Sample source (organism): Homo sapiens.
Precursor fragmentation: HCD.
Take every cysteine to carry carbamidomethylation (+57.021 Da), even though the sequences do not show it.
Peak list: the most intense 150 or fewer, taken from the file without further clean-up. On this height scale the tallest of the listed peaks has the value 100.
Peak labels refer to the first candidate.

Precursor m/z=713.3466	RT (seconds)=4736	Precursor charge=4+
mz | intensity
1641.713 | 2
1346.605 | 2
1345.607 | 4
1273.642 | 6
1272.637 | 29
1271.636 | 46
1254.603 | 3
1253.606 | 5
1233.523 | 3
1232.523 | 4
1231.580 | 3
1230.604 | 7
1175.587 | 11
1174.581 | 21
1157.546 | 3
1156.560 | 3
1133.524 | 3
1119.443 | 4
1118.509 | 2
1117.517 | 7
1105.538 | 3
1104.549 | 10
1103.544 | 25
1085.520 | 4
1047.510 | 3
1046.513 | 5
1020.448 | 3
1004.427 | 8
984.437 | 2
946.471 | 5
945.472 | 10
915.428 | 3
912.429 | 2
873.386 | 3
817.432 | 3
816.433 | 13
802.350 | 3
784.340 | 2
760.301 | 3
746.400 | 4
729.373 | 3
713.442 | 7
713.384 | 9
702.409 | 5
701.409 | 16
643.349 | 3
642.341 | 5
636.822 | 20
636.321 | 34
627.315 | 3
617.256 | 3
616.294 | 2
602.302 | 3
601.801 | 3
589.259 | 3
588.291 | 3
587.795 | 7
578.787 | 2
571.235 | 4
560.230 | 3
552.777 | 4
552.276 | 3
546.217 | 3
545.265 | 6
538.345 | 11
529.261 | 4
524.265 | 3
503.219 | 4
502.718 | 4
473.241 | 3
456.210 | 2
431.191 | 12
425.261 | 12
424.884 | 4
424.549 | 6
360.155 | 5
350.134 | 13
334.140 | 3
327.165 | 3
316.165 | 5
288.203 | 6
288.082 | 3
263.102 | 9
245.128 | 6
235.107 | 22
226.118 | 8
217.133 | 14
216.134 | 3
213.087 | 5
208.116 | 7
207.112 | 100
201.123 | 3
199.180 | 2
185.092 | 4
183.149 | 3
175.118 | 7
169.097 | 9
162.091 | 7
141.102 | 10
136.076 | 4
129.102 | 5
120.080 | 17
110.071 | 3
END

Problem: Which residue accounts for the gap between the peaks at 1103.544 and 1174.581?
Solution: The two peaks differ by 71.037; this matches alanine (A), residue mass 71.037.

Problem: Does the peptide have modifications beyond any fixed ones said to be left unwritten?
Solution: None.

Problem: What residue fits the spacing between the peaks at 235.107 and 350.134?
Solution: The separation is 115.027, consistent with aspartate (D) at residue mass 115.027.

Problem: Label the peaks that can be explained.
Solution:
- 175.118: y1 +R
- 288.203: y2 +I
- 425.261: y3 +H
- 538.345: y4 +I
- 701.409: y5 +Y
- 816.433: y6 +D
- 945.472: y7 +E
- 473.241: y7(2+)
- 1103.544: y9 +GT
- 552.276: y9(2+)
- 1174.581: y10 +A
- 587.795: y10(2+)
- 1271.636: y11 +P
- 636.321: y11(2+)
- 424.549: y11(3+)
- 235.107: b2 +SF
- 350.134: b3 +D
- 1157.546: y10-NH3
- 578.787: y10-H2O(2+)
- 627.315: y11-H2O(2+)
- 207.112: a2
- 141.102: PA-CO internal
- 169.097: PA internal
- 185.092: DP-CO internal
- 213.087: DP internal
- 216.134: SK internal
- 217.133: PF-CO internal
- 226.118: PAG internal
- 245.128: PF internal
- 263.102: FD internal
- 288.082: GDD internal
- 316.165: PFA internal
- 327.165: PAGT internal
- 334.140: FAD internal
- 360.155: FDP internal
- 431.191: DPFA internal
- 456.210: PAGTE internal
- 571.235: PAGTED internal
- 589.259: PFADAS internal
- 110.071: imm(H)
- 120.080: imm(F)
- 136.076: imm(Y)
- 208.116: a2+i
- 424.884: y11(3+)+i
- 552.777: y9(2+)+i
- 588.291: y10(2+)+i
- 636.822: y11(2+)+i
- 702.409: y5+i
- 817.432: y6+i
- 946.471: y7+i
- 1104.549: y9+i
- 1175.587: y10+i
- 1272.637: y11+i
- 1273.642: y11+2i

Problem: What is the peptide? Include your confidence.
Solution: SFDPFADASKGDDLLPAGTEDYIHIR (confident, 99%)

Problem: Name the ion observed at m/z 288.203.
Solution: The peak at m/z 288.203 is the ion y2, which here means the last 2 residues (IR), charge 1+.

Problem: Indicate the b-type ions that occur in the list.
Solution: b2 and b3.

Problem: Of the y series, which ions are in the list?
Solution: y1, y2, y3, y4, y5, y6, y7, y9, y10 and y11.